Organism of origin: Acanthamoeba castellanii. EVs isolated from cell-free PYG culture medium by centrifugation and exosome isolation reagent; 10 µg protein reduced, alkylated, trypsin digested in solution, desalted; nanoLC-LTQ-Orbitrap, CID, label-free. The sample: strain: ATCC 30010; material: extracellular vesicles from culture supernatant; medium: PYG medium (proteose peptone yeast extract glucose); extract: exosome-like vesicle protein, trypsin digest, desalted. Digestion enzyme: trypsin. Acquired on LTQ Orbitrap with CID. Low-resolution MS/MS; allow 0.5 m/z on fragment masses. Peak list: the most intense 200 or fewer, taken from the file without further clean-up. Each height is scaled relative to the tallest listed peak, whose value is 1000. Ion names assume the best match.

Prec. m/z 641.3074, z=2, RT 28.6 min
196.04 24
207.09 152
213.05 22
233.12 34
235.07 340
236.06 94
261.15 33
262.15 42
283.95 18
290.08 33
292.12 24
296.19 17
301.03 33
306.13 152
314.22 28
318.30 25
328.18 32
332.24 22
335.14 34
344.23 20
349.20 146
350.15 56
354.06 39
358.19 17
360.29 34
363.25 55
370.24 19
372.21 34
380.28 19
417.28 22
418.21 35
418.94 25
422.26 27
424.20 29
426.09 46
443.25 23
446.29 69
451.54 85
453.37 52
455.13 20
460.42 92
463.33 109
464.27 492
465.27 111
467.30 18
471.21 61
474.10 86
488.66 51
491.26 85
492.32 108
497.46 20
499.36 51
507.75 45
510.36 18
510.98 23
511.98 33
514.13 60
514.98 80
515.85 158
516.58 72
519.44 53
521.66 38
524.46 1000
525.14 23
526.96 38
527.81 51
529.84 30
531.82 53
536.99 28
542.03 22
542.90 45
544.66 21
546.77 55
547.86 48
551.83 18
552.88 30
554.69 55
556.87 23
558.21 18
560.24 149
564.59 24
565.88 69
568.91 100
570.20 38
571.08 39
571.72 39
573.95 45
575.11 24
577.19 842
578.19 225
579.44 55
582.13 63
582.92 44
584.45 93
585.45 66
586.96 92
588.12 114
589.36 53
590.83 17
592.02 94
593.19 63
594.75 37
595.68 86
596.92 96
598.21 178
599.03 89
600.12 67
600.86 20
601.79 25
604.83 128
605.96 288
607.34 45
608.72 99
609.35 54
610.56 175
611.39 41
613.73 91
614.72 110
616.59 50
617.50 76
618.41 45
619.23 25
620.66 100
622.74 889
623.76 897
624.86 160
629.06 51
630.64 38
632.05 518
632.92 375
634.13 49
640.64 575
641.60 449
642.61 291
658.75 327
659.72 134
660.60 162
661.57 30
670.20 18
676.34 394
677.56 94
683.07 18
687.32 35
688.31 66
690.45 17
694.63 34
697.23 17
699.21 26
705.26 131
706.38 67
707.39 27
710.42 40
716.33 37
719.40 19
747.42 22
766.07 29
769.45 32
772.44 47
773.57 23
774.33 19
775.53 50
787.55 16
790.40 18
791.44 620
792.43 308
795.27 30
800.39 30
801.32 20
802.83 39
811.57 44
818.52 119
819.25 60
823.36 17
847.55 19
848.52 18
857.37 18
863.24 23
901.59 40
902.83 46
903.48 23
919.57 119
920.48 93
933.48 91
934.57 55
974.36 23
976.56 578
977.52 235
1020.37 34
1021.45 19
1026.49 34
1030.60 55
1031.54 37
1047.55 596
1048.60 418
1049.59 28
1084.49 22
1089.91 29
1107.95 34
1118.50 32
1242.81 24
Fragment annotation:
- 262.15: y2
- 349.20: y3
- 464.27: y4
- 577.19: y5
- 676.34: y6
- 791.44: y7
- 919.57: y8
- 460.42: y8²⁺
- 976.56: y9
- 1047.55: y10
- 524.46: y10²⁺
- 235.07: b2
- 306.13: b3
- 363.25: b4
- 491.26: b5
- 705.26: b7
- 818.52: b8
- 933.48: b9
- 687.32: b7-H2O
- 688.31: b7-NH3
- 800.39: b8-H2O
- 207.09: a2
- 335.14: a4
- 463.33: a5
- 560.24: y5-NH3 or y11²⁺
- 632.05: precursor-H2O²⁺
- 465.27: y4 iso1
- 578.19: y5 iso1
- 706.38: b7 iso1
- 792.43: y7 iso1
- 934.57: b9 iso1
- 977.52: y9 iso1
- 1048.60: y10 iso1
First choice: YAAGQDVLDSSR
ID confidence: 0.99
Next best: none
Mass error: +0.4 ppm
Matched intensity: 42%
Cleavages seen: 9 of 11
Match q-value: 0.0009
Taxon: Acanthamoeba castellanii
Observed mass: 1280.600 Da
Residues whose order the peaks leave open: Y1-A2, S11-R12